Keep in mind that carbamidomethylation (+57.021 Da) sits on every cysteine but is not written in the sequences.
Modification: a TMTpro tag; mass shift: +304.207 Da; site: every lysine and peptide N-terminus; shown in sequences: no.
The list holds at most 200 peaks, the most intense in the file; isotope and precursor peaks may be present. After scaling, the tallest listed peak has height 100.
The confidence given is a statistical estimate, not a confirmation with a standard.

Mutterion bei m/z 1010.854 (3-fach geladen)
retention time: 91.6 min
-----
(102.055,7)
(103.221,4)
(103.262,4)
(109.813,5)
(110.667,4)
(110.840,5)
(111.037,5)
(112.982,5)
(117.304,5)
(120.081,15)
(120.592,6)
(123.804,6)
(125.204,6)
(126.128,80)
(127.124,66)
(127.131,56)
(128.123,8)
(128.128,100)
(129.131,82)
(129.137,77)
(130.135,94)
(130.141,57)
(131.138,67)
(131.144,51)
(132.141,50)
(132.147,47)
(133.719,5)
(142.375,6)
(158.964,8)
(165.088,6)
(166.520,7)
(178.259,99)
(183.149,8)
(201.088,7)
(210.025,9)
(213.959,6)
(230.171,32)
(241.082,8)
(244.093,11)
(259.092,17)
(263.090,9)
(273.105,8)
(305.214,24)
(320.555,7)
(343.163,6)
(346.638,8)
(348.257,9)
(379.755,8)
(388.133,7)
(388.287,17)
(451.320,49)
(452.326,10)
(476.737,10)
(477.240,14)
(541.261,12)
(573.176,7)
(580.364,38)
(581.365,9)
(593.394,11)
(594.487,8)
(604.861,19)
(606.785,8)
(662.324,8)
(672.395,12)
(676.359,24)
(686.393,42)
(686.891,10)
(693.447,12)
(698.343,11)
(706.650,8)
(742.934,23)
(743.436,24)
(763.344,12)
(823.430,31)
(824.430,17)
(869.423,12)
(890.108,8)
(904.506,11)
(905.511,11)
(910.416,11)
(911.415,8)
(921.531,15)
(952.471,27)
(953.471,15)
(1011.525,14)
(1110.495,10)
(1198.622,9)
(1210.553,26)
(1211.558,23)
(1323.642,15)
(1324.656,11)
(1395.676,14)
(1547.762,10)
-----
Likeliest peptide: QQDFEEELAVNEIM[+15.9949]LNNLEK
Chance of being right: 0.90
Calculated mass: 3029.5513 Da
Share of listed intensity explained: 65%
Cleavages seen: 9 of 19
Source protein: Spectrin alpha chain, erythrocytic 1 (Spta1, P08032)
Location: 621-640
Taxon: Mus musculus
Precursor neutral mass: 3029.540 Da
Residues whose order the peaks leave open: Q1-D3, A9-L15
Peak labels:
451.320 y1
580.364 y2
693.447 y3
921.531 y5
676.359 b3
823.430 b4
952.471 b5
1210.553 b7
1323.642 b8
904.506 y5-NH3
343.163 int(VNE)
388.133 int(EEE)
102.055 immonium E
120.081 immonium F
305.214 cleaved tag
126.128 tag reporter
127.124 tag reporter
127.131 tag reporter
128.123 tag reporter
128.128 tag reporter
129.131 tag reporter
129.137 tag reporter
130.135 tag reporter
130.141 tag reporter
131.138 tag reporter
131.144 tag reporter
132.141 tag reporter
132.147 tag reporter
452.326 y1+i
581.365 y2+i
824.430 b4+i
905.511 y5-NH3+i
953.471 b5+i
1211.558 b7+i
1324.656 b8+i

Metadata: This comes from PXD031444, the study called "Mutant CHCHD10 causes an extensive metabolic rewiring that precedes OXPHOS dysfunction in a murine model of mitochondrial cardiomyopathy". The sample was taken from Mus musculus. Sample details: material: heart. Proteolysis: trypsin. The mass spectrometer used was Orbitrap Fusion Lumos, with HCD as the fragmentation method.